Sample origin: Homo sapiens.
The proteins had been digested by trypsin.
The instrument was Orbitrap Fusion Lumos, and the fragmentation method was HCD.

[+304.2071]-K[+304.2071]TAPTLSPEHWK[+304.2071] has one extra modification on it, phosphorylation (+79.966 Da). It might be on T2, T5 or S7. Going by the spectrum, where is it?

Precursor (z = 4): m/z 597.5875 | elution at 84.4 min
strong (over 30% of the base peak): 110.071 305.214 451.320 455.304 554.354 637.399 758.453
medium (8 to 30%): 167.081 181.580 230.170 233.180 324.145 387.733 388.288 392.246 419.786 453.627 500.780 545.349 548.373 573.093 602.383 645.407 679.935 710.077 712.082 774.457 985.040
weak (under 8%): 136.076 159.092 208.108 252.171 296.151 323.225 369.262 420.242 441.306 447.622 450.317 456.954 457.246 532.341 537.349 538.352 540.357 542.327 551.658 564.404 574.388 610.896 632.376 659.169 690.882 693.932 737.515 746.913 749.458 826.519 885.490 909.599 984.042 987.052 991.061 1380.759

b5++ at 554.354 and b6++ at 610.896 can be matched with the modification on S7, but not with it on T5. It is S7, and not T2, that fits b2++ at 419.786, b3++ at 455.304 and b5++ at 554.354. S7 bears the modification, and the peptide is [+304.2071]-K[+304.2071]TAPTLS[+79.9663]PEHWK[+304.2071].

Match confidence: 95%
Fragment matches:
110.071,immonium H
159.092,immonium W
296.151,int. HW-CO
305.214,intact tag
324.145,int. HW
369.262,b1++
387.733,y3++
419.786,b2++
451.320,y1
455.304,b3++
500.780,y5++
545.349,b5-H2O++
554.354,b5++
573.093,prec-H3PO4++++
602.383,b6-NH3++
610.896,b6++
637.399,y2
645.407,b7-H3PO4++
690.882,y9-H3PO4++
693.932,b8-H3PO4++
737.515,b1
758.453,b9-H3PO4++
774.457,y3
885.490,y4-H2O
909.599,b3
1380.759,y9-H3PO4